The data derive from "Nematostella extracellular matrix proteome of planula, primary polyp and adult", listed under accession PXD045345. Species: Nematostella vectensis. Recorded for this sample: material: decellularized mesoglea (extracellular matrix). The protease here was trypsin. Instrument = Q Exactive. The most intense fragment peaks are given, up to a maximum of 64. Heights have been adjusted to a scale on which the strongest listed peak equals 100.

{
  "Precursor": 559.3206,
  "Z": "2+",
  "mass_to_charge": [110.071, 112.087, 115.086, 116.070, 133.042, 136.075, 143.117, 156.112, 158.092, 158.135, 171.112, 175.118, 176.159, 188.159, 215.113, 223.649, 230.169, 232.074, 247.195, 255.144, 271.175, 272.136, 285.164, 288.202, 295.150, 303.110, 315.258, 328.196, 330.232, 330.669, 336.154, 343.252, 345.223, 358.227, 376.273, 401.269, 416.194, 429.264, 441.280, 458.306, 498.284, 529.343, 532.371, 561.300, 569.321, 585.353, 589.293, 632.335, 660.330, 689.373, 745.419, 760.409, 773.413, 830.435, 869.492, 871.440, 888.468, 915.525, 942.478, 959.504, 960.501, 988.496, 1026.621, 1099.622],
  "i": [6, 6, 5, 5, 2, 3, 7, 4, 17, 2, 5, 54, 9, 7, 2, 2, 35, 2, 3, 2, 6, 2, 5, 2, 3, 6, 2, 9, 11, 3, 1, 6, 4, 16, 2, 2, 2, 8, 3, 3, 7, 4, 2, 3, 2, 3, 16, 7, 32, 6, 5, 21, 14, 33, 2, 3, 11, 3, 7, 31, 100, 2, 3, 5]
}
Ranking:
1. [+229.1629]-QAC[+57.0215]ALGLR (confidence 99%)
Molecular formula: C44[13C]4H85N14[15N]O13S | Calculated mass: 1116.6277 Da | Precursor error: -0.9 ppm | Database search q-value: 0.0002 | Organism: Nematostella vectensis | Measured neutral mass: 1116.627 Da
Assignments: 175.118 [y1], 230.169 [whole tag], 830.435 [b6], 660.330 [b4], 760.409 [y7], 158.092 [y1-NH3], 358.227 [b1], 589.293 [b3], 773.413 [b5], 330.232 [a1], 328.196 [y3-NH3], 429.264 [b2], 143.117 [int LG-CO], 632.335 [a4], 112.087 [Imm-R-NH3], 689.373 [y6], 271.175 [y2-NH3], 303.110 [int AC[+57.0215]A], 171.112 [int LG], 745.419 [a5], 529.343 [y5], 345.223 [y3], 561.300 [a3], 441.280 [y4-NH3], 458.306 [y4], 232.074 [int AC[+57.0215]], 401.269 [a2], 288.202 [y2], 133.042 [Imm-C(cam)], 416.194 [int AC[+57.0215]AL]